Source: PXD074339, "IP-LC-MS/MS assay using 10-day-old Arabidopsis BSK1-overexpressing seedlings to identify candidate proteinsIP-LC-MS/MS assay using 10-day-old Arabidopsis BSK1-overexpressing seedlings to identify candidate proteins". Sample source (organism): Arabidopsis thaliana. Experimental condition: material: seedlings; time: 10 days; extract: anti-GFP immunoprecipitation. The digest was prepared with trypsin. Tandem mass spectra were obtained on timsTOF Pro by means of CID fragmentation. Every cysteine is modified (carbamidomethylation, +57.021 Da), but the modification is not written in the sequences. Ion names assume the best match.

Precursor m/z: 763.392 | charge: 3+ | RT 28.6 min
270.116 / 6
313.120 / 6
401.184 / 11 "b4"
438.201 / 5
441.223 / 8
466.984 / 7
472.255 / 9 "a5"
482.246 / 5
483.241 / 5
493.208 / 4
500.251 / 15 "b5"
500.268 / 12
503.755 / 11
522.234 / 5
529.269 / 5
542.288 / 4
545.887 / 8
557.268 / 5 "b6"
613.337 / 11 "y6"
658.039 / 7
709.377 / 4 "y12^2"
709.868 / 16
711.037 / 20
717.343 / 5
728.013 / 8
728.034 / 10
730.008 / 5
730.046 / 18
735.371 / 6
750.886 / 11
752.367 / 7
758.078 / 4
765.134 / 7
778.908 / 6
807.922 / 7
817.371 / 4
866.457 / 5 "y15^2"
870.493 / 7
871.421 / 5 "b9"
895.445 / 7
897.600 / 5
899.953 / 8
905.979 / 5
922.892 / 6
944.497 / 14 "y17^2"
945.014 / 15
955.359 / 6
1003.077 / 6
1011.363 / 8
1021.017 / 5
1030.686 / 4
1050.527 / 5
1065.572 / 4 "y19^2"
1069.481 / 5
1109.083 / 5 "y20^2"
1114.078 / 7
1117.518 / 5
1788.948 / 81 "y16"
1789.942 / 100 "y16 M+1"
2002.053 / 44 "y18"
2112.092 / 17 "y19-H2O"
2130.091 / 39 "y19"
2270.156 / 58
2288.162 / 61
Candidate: ASQNVGTNVAWYQKKPGQSPK
Assignment confidence: 50%